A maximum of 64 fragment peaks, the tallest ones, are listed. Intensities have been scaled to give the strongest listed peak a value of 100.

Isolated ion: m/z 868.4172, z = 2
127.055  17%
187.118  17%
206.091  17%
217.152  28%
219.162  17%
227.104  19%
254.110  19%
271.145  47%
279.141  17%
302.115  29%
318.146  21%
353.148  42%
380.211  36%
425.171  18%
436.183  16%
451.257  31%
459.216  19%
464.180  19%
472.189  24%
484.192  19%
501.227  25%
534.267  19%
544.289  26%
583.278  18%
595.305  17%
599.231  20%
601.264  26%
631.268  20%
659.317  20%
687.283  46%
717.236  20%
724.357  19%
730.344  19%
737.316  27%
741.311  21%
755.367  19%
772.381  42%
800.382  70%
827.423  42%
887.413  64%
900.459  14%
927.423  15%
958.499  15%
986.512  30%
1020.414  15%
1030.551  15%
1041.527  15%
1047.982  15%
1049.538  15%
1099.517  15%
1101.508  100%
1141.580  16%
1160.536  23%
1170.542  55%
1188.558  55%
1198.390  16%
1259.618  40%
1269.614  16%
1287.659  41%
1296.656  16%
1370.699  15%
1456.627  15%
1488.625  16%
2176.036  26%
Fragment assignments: y(10) (1049.54), b(4) (501.23), b(5) +W (687.28), b(6) +I (800.38), b(7) +S (887.41), b(8) +V (986.51), b(9) +D (1101.51), b(10) +S (1188.56), b(11) +V (1287.66), b(4)-NH3 (484.19), b(10)-H2O (1170.54), b(11)-H2O (1269.61), b(12)-H2O (1370.70), a(6) (772.38), a(8) (958.50), a(10) (1160.54), a(11) (1259.62)
Peptide: DRDNWISVDSVTSEI
P(correct): 90%
Close rivals: none close
PTMs: none
Precursor error: +7.9 ppm
Explained intensity: 40%
Cleavages seen: 8 of 14
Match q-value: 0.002
From protein: Desmoglein-2 (DSG2, Q14126)

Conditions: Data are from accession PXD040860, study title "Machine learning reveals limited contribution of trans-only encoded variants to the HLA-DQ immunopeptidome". Organism of origin: Homo sapiens. Sample conditions: run type: fraction series; strain: IHW09075; material: HLA-homozygous B lymphoblastoid cells; medium: RPMI with 15% fetal bovine serum and sodium pyruvate; extract: HLA-DQ-bound peptides (SPVL3 antibody affinity eluate); fraction: RP-HPLC fraction 23. No enzymatic digestion preceded the measurement of these peptides. The experiment used TripleTOF 5600 as its mass spectrometer.